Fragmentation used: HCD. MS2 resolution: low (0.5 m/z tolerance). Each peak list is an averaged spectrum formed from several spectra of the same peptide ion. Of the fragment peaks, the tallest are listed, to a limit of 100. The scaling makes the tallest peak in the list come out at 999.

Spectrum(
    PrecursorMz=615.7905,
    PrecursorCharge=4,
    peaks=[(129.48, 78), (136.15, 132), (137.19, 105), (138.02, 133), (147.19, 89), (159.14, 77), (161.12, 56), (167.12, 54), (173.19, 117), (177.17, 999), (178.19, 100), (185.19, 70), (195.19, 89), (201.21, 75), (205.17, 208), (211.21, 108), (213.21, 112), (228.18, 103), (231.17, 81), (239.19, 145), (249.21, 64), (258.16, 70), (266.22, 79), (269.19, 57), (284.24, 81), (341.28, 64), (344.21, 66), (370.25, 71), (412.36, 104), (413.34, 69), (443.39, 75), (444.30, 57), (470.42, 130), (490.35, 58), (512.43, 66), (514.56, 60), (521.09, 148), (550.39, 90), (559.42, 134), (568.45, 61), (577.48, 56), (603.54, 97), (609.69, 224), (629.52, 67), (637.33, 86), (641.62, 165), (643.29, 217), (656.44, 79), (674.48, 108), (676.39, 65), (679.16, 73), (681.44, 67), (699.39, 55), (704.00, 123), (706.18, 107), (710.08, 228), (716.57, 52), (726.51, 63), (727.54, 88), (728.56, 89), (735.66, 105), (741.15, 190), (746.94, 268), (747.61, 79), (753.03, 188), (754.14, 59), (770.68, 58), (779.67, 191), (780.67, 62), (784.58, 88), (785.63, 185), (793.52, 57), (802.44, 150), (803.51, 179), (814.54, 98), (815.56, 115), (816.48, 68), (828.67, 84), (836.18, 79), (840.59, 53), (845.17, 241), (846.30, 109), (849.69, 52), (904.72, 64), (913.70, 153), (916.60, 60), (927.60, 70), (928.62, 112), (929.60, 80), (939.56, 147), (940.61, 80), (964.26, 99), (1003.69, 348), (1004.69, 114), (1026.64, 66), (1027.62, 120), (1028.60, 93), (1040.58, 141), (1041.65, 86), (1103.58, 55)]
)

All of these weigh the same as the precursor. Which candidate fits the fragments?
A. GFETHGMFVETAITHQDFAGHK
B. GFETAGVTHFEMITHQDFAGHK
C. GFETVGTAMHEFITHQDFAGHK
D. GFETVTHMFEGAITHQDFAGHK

GFETVTHMFEGAITHQDFAGHK, candidate D. Matches among the b and y ions: 22 for A, 21 for B, 21 for C and 26 for D.

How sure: 0.99
Assigned peaks:
y1+ 147.19
a2+ 177.17
b2+ 205.17
y2-H2O+ 266.22
y2+ 284.24
y3+ 341.28
y4+ 412.36
y8++ 470.42
y5+ 559.42
y10++ 577.48
y12++ 641.62
y6-H2O+ 656.44
y6+ 674.48
y13++ 706.18
y19+++ 710.08
y14++ 779.67
y7+ 802.44
y15++ 845.17
y16++ 913.70
y8+ 939.56
y8+ isotope 940.61
y17++ 964.26
y9+ 1040.58
y9+ isotope 1041.65